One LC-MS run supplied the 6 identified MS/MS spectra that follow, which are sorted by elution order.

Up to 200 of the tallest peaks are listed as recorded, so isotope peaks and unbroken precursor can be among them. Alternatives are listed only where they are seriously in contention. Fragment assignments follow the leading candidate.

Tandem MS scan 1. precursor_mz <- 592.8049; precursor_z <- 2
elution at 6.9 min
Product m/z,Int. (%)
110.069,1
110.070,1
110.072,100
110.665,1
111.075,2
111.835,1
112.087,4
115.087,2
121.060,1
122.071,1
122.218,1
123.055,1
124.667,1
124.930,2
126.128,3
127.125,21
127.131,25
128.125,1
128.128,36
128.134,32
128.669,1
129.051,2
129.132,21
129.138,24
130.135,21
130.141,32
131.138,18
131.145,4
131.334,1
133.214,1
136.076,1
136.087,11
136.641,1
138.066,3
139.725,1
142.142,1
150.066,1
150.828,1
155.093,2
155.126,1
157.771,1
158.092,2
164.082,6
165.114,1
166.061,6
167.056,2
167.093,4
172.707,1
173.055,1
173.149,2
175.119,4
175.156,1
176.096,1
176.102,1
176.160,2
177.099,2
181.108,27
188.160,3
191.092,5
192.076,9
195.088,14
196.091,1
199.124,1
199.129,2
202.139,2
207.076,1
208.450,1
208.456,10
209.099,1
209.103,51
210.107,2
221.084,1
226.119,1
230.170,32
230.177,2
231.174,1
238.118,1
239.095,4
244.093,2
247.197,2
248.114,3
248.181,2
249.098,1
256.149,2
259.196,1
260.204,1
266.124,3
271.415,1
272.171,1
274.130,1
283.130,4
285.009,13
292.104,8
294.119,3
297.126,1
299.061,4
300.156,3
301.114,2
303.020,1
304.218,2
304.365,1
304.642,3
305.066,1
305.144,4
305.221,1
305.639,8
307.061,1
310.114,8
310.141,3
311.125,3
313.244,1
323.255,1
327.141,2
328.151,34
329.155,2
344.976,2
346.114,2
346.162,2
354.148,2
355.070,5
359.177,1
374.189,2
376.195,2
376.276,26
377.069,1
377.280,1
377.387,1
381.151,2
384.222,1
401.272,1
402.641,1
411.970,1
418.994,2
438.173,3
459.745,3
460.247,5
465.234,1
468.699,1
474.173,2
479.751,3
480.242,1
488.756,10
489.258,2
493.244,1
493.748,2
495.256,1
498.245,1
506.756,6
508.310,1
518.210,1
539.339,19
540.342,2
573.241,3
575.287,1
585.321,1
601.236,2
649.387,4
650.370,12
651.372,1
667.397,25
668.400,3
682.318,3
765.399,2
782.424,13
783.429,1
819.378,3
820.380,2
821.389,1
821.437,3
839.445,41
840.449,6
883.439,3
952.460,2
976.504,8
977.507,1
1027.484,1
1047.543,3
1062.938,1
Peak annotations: 376.276 [y1 +K(+229.16)], 539.339 [y2 +Y], 667.397 [y3 +Q], 782.424 [y4 +D], 839.445 [y5 +G], 976.504 [y6 +H], 488.756 [y6++], 1047.543 [y7 +A], 209.103 [b2 +HA], 346.162 [b3 +H], 518.210 [b5 +GD], 649.387 [y3-H2O], 650.370 [y3-NH3], 765.399 [y4-NH3], 821.437 [y5-H2O], 479.751 [y6-H2O++], 480.242 [y6-NH3++], 191.092 [b2-H2O], 328.151 [b3-H2O], 181.108 [a2], 167.093 [HG-CO internal], 173.055 [GD internal], 195.088 [HG internal], 244.093 [DQ internal], 266.124 [AHG internal], 301.114 [GDQ internal], 310.114 [HGD internal], 381.151 [AHGD internal], 438.173 [HGDQ internal], 110.072 [imm(H)], 136.076 [imm(Y)], 230.170 [cleaved tag], 126.128 [reporter], 127.125 [reporter], 127.131 [reporter], 128.125 [reporter], 128.128 [reporter], 128.134 [reporter], 129.132 [reporter], 129.138 [reporter], 130.135 [reporter], 130.141 [reporter], 131.138 [reporter], 131.145 [reporter], 111.075 [imm(H) isotope], 196.091 [HG internal isotope], 210.107 [b2 isotope], 231.174 [cleaved tag isotope], 329.155 [b3-H2O isotope], 377.280 [y1 isotope], 489.258 [y6++ isotope], 540.342 [y2 isotope], 651.372 [y3-NH3 isotope], 668.400 [y3 isotope], 783.429 [y4 isotope], 840.449 [y5 isotope], 977.507 [y6 isotope]
Leading candidate: HAHGDQYK(+229.16), probability 99%

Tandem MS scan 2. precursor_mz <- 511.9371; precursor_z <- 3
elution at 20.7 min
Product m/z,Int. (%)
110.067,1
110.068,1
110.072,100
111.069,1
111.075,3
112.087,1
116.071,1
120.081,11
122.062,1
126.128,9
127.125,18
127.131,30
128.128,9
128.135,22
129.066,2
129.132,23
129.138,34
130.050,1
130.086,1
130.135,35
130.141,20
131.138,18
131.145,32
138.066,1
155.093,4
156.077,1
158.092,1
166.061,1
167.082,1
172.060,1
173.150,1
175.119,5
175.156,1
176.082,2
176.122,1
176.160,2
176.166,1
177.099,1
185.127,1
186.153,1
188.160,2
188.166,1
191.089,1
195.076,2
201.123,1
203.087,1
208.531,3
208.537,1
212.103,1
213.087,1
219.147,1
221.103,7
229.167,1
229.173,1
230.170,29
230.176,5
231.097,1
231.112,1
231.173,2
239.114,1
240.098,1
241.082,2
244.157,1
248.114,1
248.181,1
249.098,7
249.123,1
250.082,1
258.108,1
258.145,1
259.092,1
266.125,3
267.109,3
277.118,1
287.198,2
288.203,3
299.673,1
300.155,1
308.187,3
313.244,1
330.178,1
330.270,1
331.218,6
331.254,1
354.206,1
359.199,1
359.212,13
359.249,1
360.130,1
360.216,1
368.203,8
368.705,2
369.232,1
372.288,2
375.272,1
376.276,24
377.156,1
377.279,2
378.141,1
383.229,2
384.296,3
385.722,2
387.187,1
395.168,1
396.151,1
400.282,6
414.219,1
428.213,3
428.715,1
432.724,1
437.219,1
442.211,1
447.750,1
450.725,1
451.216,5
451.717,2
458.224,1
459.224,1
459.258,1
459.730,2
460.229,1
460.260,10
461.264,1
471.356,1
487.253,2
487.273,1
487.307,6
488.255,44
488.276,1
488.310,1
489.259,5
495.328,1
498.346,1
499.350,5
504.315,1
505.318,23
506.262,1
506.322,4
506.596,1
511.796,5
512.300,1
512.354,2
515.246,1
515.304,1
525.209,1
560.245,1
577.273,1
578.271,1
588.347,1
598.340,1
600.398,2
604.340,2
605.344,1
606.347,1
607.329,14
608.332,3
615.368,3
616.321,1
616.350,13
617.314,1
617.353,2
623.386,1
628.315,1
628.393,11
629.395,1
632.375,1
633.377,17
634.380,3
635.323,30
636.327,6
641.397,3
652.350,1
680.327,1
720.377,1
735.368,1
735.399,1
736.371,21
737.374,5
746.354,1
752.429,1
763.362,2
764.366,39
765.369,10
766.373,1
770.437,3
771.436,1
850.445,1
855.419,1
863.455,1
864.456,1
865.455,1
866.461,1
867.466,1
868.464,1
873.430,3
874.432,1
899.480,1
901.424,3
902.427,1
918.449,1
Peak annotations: 376.276 [y1 +K(+229.16)], 505.318 [y2 +Q(+0.98)], 633.377 [y3 +Q], 770.437 [y4 +H], 385.722 [y4++], 899.480 [y5 +E], 359.212 [b1 +(+229.16)-E], 488.255 [b2 +E], 635.323 [b3 +F], 764.366 [b4 +E], 901.424 [b5 +H], 451.216 [b5++], 515.246 [b6++ +Q], 359.249 [y1-NH3], 487.307 [y2-H2O], 615.368 [y3-H2O], 616.350 [y3-NH3], 752.429 [y4-H2O], 617.314 [b3-H2O], 746.354 [b4-H2O], 442.211 [b5-H2O++], 331.218 [a1], 460.260 [a2], 607.329 [a3], 736.371 [a4], 873.430 [a5], 506.262 [parent-NH3+++], 239.114 [EH-CO internal], 249.098 [EH-H2O internal], 249.123 [EF-CO internal], 258.108 [QQ(+0.98) internal], 266.125 [HQ internal], 267.109 [EH internal], 277.118 [EF internal], 377.156 [EHQ-H2O internal], 395.168 [EHQ internal], 110.072 [imm(H)], 120.081 [imm(F)], 230.170 [cleaved tag], 126.128 [reporter], 127.125 [reporter], 127.131 [reporter], 128.128 [reporter], 128.135 [reporter], 129.132 [reporter], 129.138 [reporter], 130.135 [reporter], 130.141 [reporter], 131.138 [reporter], 131.145 [reporter], 111.075 [imm(H) isotope], 360.216 [b1 isotope], 377.279 [y1 isotope], 451.717 [b5++ isotope], 461.264 [a2 isotope], 488.310 [y2-H2O isotope], 489.259 [b2 isotope], 506.322 [y2 isotope], 506.596 [parent-NH3+++ isotope], 608.332 [a3 isotope], 617.353 [y3-NH3 isotope], 634.380 [y3 isotope], 636.327 [b3 isotope], 737.374 [a4 isotope], 765.369 [b4 isotope], 766.373 [b4 2nd isotope], 771.436 [y4 isotope], 874.432 [a5 isotope], 902.427 [b5 isotope]
Leading candidate: (+229.16)-EEFEHQQ(+0.98)K(+229.16), probability 99%

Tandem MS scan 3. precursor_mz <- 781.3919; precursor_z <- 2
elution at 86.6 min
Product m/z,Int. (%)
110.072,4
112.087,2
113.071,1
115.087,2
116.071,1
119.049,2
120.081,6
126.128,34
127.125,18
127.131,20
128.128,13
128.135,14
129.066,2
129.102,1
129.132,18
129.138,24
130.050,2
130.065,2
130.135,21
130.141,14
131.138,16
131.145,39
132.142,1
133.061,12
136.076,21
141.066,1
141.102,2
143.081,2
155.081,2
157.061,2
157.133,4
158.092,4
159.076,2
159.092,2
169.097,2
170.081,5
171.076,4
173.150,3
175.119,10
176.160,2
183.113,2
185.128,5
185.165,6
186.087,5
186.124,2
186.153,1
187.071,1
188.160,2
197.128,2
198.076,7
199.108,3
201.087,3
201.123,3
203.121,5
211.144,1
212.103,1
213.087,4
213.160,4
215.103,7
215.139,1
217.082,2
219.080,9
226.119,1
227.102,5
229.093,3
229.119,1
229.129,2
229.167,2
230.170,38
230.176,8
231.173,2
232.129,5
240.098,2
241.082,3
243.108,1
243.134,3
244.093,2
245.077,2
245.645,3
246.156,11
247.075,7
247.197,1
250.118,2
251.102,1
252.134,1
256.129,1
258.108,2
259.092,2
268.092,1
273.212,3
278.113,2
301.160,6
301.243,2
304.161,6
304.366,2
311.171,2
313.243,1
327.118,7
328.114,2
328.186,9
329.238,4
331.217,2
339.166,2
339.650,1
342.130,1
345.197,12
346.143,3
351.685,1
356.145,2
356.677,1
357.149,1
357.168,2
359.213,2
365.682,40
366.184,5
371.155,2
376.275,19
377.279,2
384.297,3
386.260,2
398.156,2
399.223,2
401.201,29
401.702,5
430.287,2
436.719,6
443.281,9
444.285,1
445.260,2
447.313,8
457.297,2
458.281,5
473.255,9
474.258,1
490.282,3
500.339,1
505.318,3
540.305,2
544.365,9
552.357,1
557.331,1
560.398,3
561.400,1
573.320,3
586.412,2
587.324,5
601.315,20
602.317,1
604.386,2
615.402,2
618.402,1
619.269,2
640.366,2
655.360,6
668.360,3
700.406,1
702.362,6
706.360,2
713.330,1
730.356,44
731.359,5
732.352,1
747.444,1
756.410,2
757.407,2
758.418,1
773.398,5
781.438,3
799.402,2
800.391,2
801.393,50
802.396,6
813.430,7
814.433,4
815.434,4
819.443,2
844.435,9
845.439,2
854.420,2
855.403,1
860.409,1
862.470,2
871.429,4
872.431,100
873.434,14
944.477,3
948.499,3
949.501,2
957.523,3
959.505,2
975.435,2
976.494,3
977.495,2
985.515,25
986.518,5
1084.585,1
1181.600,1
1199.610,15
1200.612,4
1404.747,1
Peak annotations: 133.061 [y1 +N], 232.129 [y2 +V], 345.197 [b1 +(+229.16)-D], 473.255 [b2 +Q], 601.315 [b3 +Q], 730.356 [b4 +E], 801.393 [b5 +A], 872.431 [b6 +A], 985.515 [b7 +L], 1084.585 [b8 +V], 1199.610 [b9 +D], 215.103 [y2-NH3], 346.143 [y3-NH3], 713.330 [b4-NH3], 854.420 [b6-H2O], 855.403 [b6-NH3], 1181.600 [b9-H2O], 445.260 [a2], 573.320 [a3], 702.362 [a4], 773.398 [a5], 844.435 [a6], 957.523 [a7], 328.186 [LVD internal], 399.223 [ALVD internal], 230.170 [cleaved tag], 126.128 [reporter], 127.125 [reporter], 127.131 [reporter], 128.128 [reporter], 128.135 [reporter], 129.132 [reporter], 129.138 [reporter], 130.135 [reporter], 130.141 [reporter], 131.138 [reporter], 131.145 [reporter], 132.142 [reporter isotope], 231.173 [cleaved tag isotope], 474.258 [b2 isotope], 602.317 [b3 isotope], 731.359 [b4 isotope], 802.396 [b5 isotope], 845.439 [a6 isotope], 873.434 [b6 isotope], 986.518 [b7 isotope], 1200.612 [b9 isotope]
Leading candidate: (+229.16)-DQQEAALVDMVN, probability 99%

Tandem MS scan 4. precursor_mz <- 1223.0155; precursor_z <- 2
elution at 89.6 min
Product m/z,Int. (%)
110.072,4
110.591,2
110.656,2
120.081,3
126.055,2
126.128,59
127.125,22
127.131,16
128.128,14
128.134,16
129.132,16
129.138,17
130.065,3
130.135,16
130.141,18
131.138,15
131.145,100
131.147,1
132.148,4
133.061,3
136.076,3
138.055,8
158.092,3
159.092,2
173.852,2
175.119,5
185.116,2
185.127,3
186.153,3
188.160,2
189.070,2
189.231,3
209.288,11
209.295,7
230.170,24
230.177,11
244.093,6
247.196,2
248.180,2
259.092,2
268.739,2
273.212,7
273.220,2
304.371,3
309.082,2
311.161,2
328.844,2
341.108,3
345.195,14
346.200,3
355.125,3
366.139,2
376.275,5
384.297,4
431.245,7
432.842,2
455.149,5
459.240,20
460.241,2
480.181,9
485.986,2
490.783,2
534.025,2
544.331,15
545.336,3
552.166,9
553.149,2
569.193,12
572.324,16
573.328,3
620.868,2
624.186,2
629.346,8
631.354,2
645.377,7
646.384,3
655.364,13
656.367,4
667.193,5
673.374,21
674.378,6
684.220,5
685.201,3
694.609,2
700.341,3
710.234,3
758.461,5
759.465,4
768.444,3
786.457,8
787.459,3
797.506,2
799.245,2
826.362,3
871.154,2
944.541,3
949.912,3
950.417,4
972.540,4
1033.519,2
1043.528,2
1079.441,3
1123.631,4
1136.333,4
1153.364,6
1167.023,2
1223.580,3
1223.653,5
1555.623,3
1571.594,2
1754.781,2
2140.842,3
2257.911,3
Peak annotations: 133.061 [y1 +N], 455.149 [y4 +E(+21.98)GN], 569.193 [y6 +GG], 684.220 [y7 +D], 799.245 [y8 +D], 345.195 [b1 +(+229.16)-D], 459.240 [b2 +N], 572.324 [b3 +L], 673.374 [b4 +T], 786.457 [b5 +L], 972.540 [b6 +W], 552.166 [y6-NH3], 667.193 [y7-NH3], 1153.364 [y11-NH3], 655.364 [b4-H2O], 768.444 [b5-H2O], 431.245 [a2], 544.331 [a3], 645.377 [a4], 758.461 [a5], 944.541 [a6], 159.092 [imm(W)], 230.170 [cleaved tag], 126.128 [reporter], 127.125 [reporter], 127.131 [reporter], 128.128 [reporter], 128.134 [reporter], 129.132 [reporter], 129.138 [reporter], 130.135 [reporter], 130.141 [reporter], 131.138 [reporter], 131.145 [reporter], 131.147 [reporter], 132.148 [reporter isotope], 346.200 [b1 isotope], 460.241 [b2 isotope], 545.336 [a3 isotope], 573.328 [b3 isotope], 646.384 [a4 isotope], 656.367 [b4-H2O isotope], 674.378 [b4 isotope], 759.465 [a5 isotope], 787.459 [b5 isotope]
Leading candidate: (+229.16)-DNLTLWTSDQQDDDGGEGNN plus a sodium ion in place of a proton (+21.982 Da), site not determined, probability 90%

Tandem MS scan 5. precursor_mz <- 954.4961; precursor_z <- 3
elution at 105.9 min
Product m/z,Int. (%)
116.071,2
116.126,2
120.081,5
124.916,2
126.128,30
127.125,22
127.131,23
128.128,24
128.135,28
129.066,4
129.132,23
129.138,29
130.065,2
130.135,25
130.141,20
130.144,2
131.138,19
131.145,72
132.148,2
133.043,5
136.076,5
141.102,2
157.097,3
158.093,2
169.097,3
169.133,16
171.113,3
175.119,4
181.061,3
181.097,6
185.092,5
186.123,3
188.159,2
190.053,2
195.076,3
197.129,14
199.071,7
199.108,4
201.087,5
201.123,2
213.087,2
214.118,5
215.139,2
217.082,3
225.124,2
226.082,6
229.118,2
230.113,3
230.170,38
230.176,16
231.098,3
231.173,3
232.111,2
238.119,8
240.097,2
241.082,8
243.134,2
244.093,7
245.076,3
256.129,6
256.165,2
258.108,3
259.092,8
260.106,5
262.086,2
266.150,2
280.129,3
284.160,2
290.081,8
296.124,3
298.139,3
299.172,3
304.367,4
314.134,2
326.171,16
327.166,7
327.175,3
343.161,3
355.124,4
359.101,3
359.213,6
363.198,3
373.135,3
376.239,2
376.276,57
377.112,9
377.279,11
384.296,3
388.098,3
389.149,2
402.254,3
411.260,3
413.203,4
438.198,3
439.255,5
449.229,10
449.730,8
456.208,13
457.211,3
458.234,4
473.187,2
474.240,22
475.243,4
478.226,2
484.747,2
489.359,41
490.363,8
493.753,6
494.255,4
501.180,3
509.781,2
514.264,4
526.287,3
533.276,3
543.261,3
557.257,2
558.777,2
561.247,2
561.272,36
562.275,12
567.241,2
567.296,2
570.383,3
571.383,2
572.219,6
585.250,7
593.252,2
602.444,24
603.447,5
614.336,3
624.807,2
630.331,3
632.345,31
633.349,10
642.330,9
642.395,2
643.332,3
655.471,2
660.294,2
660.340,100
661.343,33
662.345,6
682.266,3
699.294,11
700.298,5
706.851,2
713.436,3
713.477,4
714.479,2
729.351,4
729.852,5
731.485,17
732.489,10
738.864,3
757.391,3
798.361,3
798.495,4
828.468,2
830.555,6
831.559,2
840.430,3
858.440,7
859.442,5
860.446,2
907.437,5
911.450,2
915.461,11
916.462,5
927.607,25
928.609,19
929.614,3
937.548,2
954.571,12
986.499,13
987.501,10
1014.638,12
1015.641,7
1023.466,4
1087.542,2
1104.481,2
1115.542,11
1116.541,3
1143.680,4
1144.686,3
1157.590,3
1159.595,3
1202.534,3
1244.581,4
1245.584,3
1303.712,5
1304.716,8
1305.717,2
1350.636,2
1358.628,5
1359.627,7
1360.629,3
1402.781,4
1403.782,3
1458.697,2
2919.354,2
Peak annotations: 376.276 [y1 +K(+229.16)], 489.359 [y2 +I], 602.444 [y3 +I], 731.485 [y4 +E], 830.555 [y5 +V], 927.607 [y6 +P], 1014.638 [y7 +S], 1143.680 [y8 +E], 1303.712 [y9 +C(+57.02)], 1402.781 [y10 +V], 359.213 [b1 +(+229.16)-E], 474.240 [b2 +D], 561.272 [b3 +S], 660.340 [b4 +V], 757.391 [b5 +P], 858.440 [b6 +T], 915.461 [b7 +G], 986.499 [b8 +A], 1115.542 [b9 +E], 1244.581 [b10 +E], 1358.628 [b11 +N], 713.477 [y4-H2O], 543.261 [b3-H2O], 642.330 [b4-H2O], 840.430 [b6-H2O], 533.276 [a3], 632.345 [a4], 1087.542 [a9], 129.066 [GA internal], 157.097 [SP-CO internal], 169.133 [VP-CO internal], 171.113 [PT-CO internal], 181.097 [PT-H2O internal], 185.092 [SP internal], 186.123 [NV-CO internal], 197.129 [VP internal], 199.071 [ES-H2O internal], 199.108 [PT internal], 201.087 [AE internal], 201.123 [VE-CO internal], 214.118 [NV internal], 215.139 [EI-CO internal], 217.082 [ES internal], 225.124 [EI-H2O internal], 226.082 [EN-H2O internal], 229.118 [VE internal], 230.113 [TGA internal], 231.098 [EE-CO internal], 232.111 [VC(+57.02)-CO internal], 238.119 [PTG-H2O internal], 240.097 [GAE-H2O internal], 241.082 [EE-H2O internal], 243.134 [EI internal], 244.093 [EN internal], 256.129 [PTG internal], 258.108 [GAE internal], 259.092 [EE internal], 260.106 [VC(+57.02) internal], 262.086 [C(+57.02)E-CO internal], 266.150 [SVP-H2O internal], 284.160 [SVP internal], 290.081 [C(+57.02)E internal], 296.124 [ESP-H2O internal], 314.134 [ESP internal], 326.171 [PVE internal], 327.166 [PTGA internal], 343.161 [ENV internal], 355.124 [EEN-H2O internal], 359.101 [C(+57.02)ES-H2O internal], 373.135 [EEN internal], 377.112 [C(+57.02)ES internal], 389.149 [VC(+57.02)E internal], 413.203 [ESPV internal], 439.255 [PVEI internal], 456.208 [PTGAE internal], 585.250 [PTGAEE internal], 133.043 [imm(C(cam))], 230.170 [cleaved tag], 126.128 [reporter], 127.125 [reporter], 127.131 [reporter], 128.128 [reporter], 128.135 [reporter], 129.132 [reporter], 129.138 [reporter], 130.135 [reporter], 130.141 [reporter], 130.144 [reporter], 131.138 [reporter], 131.145 [reporter], 132.148 [reporter isotope], 231.173 [cleaved tag isotope], 327.175 [PVE internal isotope], 377.279 [y1 isotope], 457.211 [PTGAE internal isotope], 475.243 [b2 isotope], 490.363 [y2 isotope], 562.275 [b3 isotope], 603.447 [y3 isotope], 633.349 [a4 isotope], 643.332 [b4-H2O isotope], 661.343 [b4 isotope], 662.345 [b4 2nd isotope], 714.479 [y4-H2O isotope], 732.489 [y4 isotope], 831.559 [y5 isotope], 859.442 [b6 isotope], 860.446 [b6 2nd isotope], 916.462 [b7 isotope], 928.609 [y6 isotope], 929.614 [y6 2nd isotope], 987.501 [b8 isotope], 1015.641 [y7 isotope], 1116.541 [b9 isotope], 1144.686 [y8 isotope], 1245.584 [b10 isotope], 1304.716 [y9 isotope], 1305.717 [y9 2nd isotope], 1359.627 [b11 isotope], 1360.629 [b11 2nd isotope], 1403.782 [y10 isotope]
Leading candidate: (+229.16)-EDSVPTGAEENVVC(+57.02)ESPVEIIK(+229.16) with an M+2 precursor, probability 98%

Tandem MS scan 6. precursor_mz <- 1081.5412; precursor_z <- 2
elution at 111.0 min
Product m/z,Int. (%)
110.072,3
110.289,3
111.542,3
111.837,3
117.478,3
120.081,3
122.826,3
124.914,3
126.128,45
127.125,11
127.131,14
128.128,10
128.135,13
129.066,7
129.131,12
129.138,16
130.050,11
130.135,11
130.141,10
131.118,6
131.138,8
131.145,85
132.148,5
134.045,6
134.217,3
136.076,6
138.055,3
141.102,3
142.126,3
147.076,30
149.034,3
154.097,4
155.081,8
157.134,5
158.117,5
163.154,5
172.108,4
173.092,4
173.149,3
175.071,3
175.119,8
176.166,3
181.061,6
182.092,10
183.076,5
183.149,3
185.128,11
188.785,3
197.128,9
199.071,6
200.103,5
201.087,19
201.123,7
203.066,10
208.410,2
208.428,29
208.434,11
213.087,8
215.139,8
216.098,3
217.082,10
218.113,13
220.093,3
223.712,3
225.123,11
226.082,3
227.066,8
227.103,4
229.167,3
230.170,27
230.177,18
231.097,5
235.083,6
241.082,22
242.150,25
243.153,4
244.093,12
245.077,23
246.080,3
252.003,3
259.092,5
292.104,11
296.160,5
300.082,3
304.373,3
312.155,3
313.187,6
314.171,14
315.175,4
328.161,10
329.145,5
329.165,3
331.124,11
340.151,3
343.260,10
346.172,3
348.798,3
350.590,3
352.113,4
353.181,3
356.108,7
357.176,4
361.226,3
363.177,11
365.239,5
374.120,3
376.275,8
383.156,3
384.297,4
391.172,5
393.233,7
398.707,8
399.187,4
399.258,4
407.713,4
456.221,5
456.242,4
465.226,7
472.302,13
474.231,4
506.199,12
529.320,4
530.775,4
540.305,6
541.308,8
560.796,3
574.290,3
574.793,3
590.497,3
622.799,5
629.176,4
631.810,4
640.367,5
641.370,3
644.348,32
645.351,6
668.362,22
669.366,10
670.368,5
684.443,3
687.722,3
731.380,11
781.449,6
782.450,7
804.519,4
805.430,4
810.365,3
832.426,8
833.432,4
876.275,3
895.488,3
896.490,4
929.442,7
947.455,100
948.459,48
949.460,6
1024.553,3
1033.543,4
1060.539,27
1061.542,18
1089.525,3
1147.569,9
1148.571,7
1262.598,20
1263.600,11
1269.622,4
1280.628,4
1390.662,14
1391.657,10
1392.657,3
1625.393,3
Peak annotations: 147.076 [y1 +Q], 218.113 [y2 +A], 346.172 [y3 +Q], 472.302 [b2 +(+229.16)-LE], 529.320 [b3 +G], 644.348 [b4 +D], 731.380 [b5 +S], 832.426 [b6 +T], 947.455 [b7 +D], 1060.539 [b8 +L], 1147.569 [b9 +S], 1262.598 [b10 +D], 1390.662 [b11 +Q], 129.066 [y1-H2O], 200.103 [y2-H2O], 201.087 [y2-NH3], 328.161 [y3-H2O], 329.145 [y3-NH3], 929.442 [b7-H2O], 296.160 [IAE-H2O internal], 313.187 [QIA internal], 314.171 [IAE internal], 331.124 [SDQ internal], 357.176 [DQI internal], 230.170 [cleaved tag], 126.128 [reporter], 127.125 [reporter], 127.131 [reporter], 128.128 [reporter], 128.135 [reporter], 129.131 [reporter], 129.138 [reporter], 130.135 [reporter], 130.141 [reporter], 131.138 [reporter], 131.145 [reporter], 132.148 [reporter isotope], 315.175 [IAE internal isotope], 329.165 [y3-H2O isotope], 645.351 [b4 isotope], 833.432 [b6 isotope], 948.459 [b7 isotope], 949.460 [b7 2nd isotope], 1061.542 [b8 isotope], 1148.571 [b9 isotope], 1263.600 [b10 isotope], 1391.657 [b11 isotope], 1392.657 [b11 2nd isotope]
Leading candidate: (+229.16)-LEGDSTDLSDQIAELQAQ, probability 99%

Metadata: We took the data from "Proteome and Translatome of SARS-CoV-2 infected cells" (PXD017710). The origin of the sample is Homo sapiens. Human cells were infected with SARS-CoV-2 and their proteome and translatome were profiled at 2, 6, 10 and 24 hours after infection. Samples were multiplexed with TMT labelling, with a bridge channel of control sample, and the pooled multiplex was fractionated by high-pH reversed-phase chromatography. Sample details: run type: fraction series; material: cells; fraction: 1. Peptides were produced with trypsin as the protease. The mass spectrometer used was Q Exactive HF, with HCD as the fragmentation method.